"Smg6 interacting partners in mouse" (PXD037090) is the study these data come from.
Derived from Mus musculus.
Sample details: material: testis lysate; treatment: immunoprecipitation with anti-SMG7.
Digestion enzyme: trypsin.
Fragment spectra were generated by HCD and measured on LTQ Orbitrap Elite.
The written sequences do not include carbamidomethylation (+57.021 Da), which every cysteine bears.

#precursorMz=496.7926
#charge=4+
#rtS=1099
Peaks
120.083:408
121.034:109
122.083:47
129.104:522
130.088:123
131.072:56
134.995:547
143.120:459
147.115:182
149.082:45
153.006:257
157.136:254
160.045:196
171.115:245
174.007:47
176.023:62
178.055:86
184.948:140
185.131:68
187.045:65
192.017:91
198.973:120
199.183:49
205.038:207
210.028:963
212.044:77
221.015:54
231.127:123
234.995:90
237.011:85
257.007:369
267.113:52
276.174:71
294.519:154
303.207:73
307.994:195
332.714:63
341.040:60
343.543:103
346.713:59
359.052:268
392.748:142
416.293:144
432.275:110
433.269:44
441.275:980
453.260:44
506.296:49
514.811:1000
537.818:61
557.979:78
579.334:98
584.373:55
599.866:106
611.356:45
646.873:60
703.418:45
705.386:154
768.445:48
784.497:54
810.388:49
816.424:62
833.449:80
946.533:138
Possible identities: {"ALKHELAFKLQSSDLGVK": "high, 90%"}
PTMs: none
Elemental formula: C90H150N24O26
Error: +13.1 ppm
Intensity explained: 25%
From protein: Protein RUFY3 (Rufy3, Q9D394)
Protein positions: 403-420
Order not shown by the fragments: A1-L2, H4-E5, S12-D14, G16-V17
Annotated peaks: 147.115 y1, 303.207 y3, 416.293 y4, 705.386 y7, 833.449 y8, 946.533 y9, 537.818 y10^2+, 611.356 y11^2+, 646.873 y12^2+, 703.418 y13^2+, 557.979 y15^3+, 185.131 b2, 579.334 b5, 346.713 b6^2+, 129.104 y1-H2O, 130.088 y1-NH3, 816.424 y8-NH3, 432.275 b4-H2O, 157.136 a2, 120.083 imm. F